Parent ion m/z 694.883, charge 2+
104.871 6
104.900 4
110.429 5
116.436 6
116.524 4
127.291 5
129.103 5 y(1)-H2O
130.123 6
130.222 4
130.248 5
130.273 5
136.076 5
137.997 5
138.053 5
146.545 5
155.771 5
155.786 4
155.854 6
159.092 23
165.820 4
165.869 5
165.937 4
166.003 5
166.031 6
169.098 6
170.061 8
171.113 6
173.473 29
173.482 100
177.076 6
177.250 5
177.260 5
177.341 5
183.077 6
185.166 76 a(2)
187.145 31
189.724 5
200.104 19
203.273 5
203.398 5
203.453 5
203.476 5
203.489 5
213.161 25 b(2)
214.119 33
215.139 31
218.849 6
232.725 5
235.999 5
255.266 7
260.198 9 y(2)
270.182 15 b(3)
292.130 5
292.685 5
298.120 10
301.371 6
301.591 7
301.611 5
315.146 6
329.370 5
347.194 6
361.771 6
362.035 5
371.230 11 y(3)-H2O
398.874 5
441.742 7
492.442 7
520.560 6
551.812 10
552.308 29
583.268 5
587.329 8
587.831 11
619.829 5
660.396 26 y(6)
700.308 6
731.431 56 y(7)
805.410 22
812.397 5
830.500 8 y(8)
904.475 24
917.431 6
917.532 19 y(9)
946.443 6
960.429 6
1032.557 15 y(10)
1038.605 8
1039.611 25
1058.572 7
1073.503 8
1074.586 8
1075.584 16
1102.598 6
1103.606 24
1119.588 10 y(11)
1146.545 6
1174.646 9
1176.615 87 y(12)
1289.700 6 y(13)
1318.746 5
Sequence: VLGSDSVAGLTEIK
ID confidence: 0.99
PTMs: none
Share of listed intensity explained: 31%
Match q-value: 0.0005
Protein's organism: Nitratidesulfovibrio vulgaris
Measured neutral mass: 1387.751 Da
Order taken from the database: G9-E12, I13-K14

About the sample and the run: The origin of the sample is Nitratidesulfovibrio vulgaris str. Hildenborough. The study examines how the sulfonamide antibiotic sulfamethoxazole (SMX) affects the physiology and proteome of the sulfate-reducing bacterium Nitratidesulfovibrio vulgaris Hildenborough, which transforms SMX anaerobically. Triplicate cultures grown on hydrogen plus acetate with sulfate, with or without 100 µM SMX, and SMX cultures grown with lactate and sulfate were harvested in stationary phase for label-free shotgun proteomics. Sample details: strain: Hildenborough DSM 644; material: whole cell pellet; treatment: no sulfamethoxazole; dose: 0 µM; medium: hydrogen, acetate, sulfate; time: day 31, late stationary phase; extract: tryptic digest of crude extract. Protein cleavage by trypsin. The instrument in this experiment was Orbitrap Fusion; ions were fragmented by HCD.